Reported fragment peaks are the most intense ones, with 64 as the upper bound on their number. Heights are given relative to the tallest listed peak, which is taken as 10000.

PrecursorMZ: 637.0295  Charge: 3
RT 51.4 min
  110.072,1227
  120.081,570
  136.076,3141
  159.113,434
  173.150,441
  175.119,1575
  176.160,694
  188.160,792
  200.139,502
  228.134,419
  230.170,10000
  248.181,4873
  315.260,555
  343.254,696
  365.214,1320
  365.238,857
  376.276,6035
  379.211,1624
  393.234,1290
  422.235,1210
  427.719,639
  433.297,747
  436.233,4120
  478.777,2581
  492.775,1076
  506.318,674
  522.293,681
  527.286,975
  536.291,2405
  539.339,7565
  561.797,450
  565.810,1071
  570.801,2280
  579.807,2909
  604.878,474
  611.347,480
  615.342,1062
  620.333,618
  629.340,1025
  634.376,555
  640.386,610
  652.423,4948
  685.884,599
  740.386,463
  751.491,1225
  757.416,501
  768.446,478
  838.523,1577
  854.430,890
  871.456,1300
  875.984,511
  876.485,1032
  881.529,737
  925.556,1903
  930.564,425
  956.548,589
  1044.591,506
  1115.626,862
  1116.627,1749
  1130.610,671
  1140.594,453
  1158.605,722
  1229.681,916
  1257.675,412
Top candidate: [+229.1629]-RNQENISSVLYK[+229.1629] (99%)
PTMs: a TMT 6/10/11-plex tag on the N-terminus and a TMT 6/10/11-plex tag on K12
Chemical formula: C78[13C]8H143N21[15N]2O25
Monoisotopic mass: 1908.0835 Da
Error: -8.8 ppm
Bonds covered: 8 of 11
Organism: Equus caballus
Observed mass: 1908.067 Da
Residues whose order the peaks leave open: R1-E4
Peaks accounted for: whole tag at 230.170, y2 at 539.339, y1 at 376.276, y3 at 652.423, b5 2+ at 436.233, Y immonium at 136.076, b8 2+ at 579.807, b7 2+ at 536.291, b8-H2O 2+ at 570.801, y6 at 925.556, b4 2+ at 379.211, y5 at 838.523, b5 at 871.456, y4 at 751.491, b6 2+ at 492.775, b9 2+ at 629.340, b7-H2O 2+ at 527.286, a9 at 1229.681, b5-NH3 at 854.430, b8 at 1158.605, a8 at 1130.610, b5-NH3 2+ at 427.719, b9-H2O 2+ at 620.333, b10 2+ at 685.884, internal-NI-CO at 200.139, b4 at 757.416, b3-NH3 at 611.347, b4-NH3 at 740.386, b8-H2O at 1140.594, internal-NI at 228.134, b9 at 1257.675

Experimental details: The biological material was derived from Equus caballus. The sample: strain: Warmblood; material: gluteus medius muscle; mixed groups: myofibrillar myopathy and control horses in one TMT10 set; extract: RIPA buffer protein extract, tryptic peptides. Proteins were proteolysed with trypsin. Recorded on Q Exactive HF.